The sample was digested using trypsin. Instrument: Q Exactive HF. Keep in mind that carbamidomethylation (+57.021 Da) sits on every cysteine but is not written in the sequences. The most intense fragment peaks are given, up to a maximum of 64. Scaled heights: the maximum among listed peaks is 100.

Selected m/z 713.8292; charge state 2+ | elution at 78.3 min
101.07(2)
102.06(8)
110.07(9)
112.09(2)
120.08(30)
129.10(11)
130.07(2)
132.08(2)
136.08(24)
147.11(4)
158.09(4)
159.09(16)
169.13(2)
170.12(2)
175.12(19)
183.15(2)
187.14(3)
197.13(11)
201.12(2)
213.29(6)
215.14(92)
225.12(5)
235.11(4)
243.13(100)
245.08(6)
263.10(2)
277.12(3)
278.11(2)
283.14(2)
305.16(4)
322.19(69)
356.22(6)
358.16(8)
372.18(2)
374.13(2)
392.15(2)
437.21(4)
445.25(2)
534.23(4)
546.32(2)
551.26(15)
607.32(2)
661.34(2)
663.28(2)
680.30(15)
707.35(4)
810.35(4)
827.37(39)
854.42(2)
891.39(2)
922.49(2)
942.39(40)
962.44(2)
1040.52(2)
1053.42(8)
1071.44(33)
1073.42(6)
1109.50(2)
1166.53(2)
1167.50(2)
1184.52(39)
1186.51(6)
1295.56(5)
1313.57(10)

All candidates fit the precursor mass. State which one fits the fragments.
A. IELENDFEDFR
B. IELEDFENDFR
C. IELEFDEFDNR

Option B: IELEDFENDFR.

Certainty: confident, 99%
Fragment annotation:
102.06 → imm. E
112.09 → imm. R-NH3
120.08 → imm. F
158.09 → y_1-NH3
175.12 → y_1
215.14 → a_2
225.12 → b_2-H2O
235.11 → int DF-CO
243.13 → b_2
245.08 → int ED
263.10 → int DF
277.12 → int FE
305.16 → y_2-NH3
322.19 → y_2
356.22 → b_3
358.16 → int LED
372.18 → int ELE
392.15 → int EDF
437.21 → y_3
534.23 → y_4-NH3
551.26 → y_4
680.30 → y_5
810.35 → y_6-NH3
827.37 → y_6
942.39 → y_7
1053.42 → y_8-H2O
1071.44 → y_8
1167.50 → y_9-NH3
1184.52 → y_9
1295.56 → y_10-H2O
1313.57 → y_10